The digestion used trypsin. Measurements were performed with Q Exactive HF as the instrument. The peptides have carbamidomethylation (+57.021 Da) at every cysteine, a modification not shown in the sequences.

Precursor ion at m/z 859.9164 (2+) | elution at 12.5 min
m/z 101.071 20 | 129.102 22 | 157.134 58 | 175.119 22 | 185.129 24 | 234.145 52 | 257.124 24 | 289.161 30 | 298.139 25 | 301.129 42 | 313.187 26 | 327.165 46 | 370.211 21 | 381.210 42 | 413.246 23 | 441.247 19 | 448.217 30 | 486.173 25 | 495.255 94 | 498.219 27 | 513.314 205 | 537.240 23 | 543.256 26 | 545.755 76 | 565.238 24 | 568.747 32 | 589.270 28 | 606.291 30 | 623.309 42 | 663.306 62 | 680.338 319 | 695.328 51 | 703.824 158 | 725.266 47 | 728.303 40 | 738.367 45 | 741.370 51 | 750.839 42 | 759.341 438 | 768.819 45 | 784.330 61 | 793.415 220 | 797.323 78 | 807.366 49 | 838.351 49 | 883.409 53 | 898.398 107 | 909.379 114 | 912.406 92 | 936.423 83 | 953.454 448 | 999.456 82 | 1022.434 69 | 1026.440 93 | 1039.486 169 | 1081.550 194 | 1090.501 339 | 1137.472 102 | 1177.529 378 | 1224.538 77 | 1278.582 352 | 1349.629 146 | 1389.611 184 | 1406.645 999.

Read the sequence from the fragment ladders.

Converting the precursor at m/z 859.9164 (2+) to neutral mass gives 1717.818 Da.

Reading the y ions from the C-terminus, with water plus a proton (19.018) as the start:
y2 234.145: +215.127 = a gap that may be K + S (this step gives no order)
y3 381.210: +147.065 = F
y4 495.255: +114.045 = N
y5 623.309: +128.054 = Q
y6 680.338: +57.029 = G
y7 793.415: +113.077 = L/I
y8 953.454: +160.039 = C(+57.02)
y9 1090.501: +137.047 = H
y10 1177.529: +87.028 = S
y11 1278.582: +101.053 = T
y12 1349.629: +71.047 = A
y13 1406.645: +57.016 = G
The whole peptide (MH+) lies 312.18 above the last y ion, matching residues not identified by this step

From a start of one proton (1.007), the b ions read from the N-terminal end:
b2 185.129: +184.122 = a gap that may be A + L/I (this step gives no order)
b3 313.187: +128.058 = Q
b4 370.211: +57.024 = G
b5 441.247: +71.036 = A
b? 1039.486: +598.239 = residues not identified by this step

Combined: [gap 184.122]QGATSHCLGQNF[gap 215.127]. These steps give only the mass of each gap. L is written for L/I.

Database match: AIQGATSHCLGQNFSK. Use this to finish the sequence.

The gap of 184.122 is AI, calculated 184.121.
The gap of 215.127 is SK, calculated 215.127.
Whole peptide: calculated 1717.821 Da, measured 1717.818.

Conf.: 0.99
Annotation: 101.071 is imm. Q | 129.102 is y1-H2O | 157.134 is a2 | 185.129 is b2 | 234.145 is y2 | 257.124 is internal QGA | 313.187 is b3 | 370.211 is b4 | 381.210 is y3 | 413.246 is a5 | 441.247 is b5 | 486.173 is internal TSHC | 495.255 is y4 | 537.240 is y9-NH3++ | 545.755 is y9++ | 589.270 is y10++ | 606.291 is y5-NH3 | 623.309 is y5 | 663.306 is y6-NH3 | 680.338 is y6 | 695.328 is y13-NH3++ | 703.824 is y13++ | 759.341 is y14-NH3++ | 793.415 is y7 | 909.379 is b9-NH3 | 936.423 is y8-NH3 | 953.454 is y8 | 1039.486 is b10 | 1090.501 is y9 | 1177.529 is y10 | 1278.582 is y11 | 1349.629 is y12 | 1389.611 is y13-NH3 | 1406.645 is y13